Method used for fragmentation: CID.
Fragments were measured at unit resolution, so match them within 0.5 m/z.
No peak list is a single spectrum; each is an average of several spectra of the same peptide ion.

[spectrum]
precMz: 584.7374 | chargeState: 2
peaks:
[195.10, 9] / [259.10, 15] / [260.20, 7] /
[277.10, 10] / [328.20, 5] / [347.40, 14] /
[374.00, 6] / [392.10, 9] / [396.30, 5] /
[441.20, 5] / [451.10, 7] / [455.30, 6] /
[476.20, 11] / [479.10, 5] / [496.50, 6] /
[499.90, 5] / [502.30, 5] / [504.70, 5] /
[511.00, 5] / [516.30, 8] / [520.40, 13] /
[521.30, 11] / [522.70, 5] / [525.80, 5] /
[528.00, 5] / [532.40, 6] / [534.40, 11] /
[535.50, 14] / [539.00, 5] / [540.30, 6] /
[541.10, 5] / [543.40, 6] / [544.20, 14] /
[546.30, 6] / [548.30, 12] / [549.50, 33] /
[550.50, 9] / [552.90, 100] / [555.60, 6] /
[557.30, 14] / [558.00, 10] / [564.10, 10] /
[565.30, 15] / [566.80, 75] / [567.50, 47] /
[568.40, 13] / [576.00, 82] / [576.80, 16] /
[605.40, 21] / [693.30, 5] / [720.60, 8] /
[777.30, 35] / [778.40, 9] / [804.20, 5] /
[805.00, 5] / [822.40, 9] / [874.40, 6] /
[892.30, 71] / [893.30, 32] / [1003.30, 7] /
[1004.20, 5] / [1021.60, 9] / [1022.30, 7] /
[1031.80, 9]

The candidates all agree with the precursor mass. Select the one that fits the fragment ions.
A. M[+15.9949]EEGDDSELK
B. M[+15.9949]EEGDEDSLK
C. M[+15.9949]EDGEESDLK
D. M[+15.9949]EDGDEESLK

M[+15.9949]EDGDEESLK, candidate D.

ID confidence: 0.99
Peak assignments: y4 476.20, y5 605.40, y7 777.30, y8 892.30, b2 277.10, b3 392.10, b5 564.10, b6 693.30, b9 1022.30, y8-H2O 874.40, y9-H2O 1003.30, b2-H2O 259.10, b3-H2O 374.00, b7-H2O 804.20, parent-H2O++ 576.00, y7 iso1 778.40, y8 iso1 893.30